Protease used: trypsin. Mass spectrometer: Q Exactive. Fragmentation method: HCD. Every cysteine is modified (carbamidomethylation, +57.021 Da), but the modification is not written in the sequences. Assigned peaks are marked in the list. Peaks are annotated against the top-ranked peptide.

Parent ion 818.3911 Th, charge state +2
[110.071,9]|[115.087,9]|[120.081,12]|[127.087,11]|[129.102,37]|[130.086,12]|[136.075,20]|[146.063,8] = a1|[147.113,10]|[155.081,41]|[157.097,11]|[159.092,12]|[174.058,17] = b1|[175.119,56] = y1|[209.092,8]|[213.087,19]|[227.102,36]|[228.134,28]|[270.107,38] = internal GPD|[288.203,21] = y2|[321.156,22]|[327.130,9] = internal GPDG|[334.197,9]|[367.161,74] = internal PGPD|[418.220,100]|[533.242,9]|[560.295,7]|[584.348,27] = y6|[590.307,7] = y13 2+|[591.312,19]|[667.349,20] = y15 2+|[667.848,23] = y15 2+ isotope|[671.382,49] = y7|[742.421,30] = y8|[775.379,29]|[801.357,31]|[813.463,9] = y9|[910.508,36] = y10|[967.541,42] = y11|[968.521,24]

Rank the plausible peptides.
(+42.01)-MEPGPDGPAASGPAAIR
Conf.: 99%

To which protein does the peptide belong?
Spermidine synthase (SRM, P19623), residues 1 to 17.

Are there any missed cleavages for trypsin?
The peptide contains none.